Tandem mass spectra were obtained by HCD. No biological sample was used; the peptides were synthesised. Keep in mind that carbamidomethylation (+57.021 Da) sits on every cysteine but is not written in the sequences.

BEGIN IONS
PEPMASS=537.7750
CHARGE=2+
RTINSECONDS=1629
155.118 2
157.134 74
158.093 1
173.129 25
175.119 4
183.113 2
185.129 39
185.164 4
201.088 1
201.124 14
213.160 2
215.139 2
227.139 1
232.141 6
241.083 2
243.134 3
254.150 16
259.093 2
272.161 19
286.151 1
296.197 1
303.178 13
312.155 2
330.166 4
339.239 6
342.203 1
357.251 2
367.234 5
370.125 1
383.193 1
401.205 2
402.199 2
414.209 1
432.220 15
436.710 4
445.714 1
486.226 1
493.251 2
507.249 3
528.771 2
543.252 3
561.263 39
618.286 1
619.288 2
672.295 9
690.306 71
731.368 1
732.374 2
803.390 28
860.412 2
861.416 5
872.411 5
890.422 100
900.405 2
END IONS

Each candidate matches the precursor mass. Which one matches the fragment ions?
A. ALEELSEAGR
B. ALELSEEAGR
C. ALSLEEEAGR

Best fit: C

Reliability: very high, 99%
Assigned peaks: 157.134 is a2 | 158.093 is y1-NH3 | 173.129 is int LS-CO | 175.119 is y1 | 183.113 is int LS-H2O | 185.129 is b2 | 201.088 is int EA | 201.124 is int LS | 215.139 is int LE-CO | 232.141 is y2 | 241.083 is int EE-H2O | 243.134 is int LE | 254.150 is b3-H2O | 259.093 is int EE | 272.161 is b3 | 286.151 is y3-NH3 | 303.178 is y3 | 312.155 is int SLE-H2O | 330.166 is int SLE | 367.234 is b4-H2O | 402.199 is y7 2+ | 414.209 is y4-H2O | 432.220 is y4 | 436.710 is y8-H2O 2+ | 445.714 is y8 2+ | 493.251 is y9-H2O 2+ | 528.771 is p-H2O 2+ | 543.252 is y5-H2O | 561.263 is y5 | 672.295 is y6-H2O | 690.306 is y6 | 803.390 is y7 | 872.411 is y8-H2O | 890.422 is y8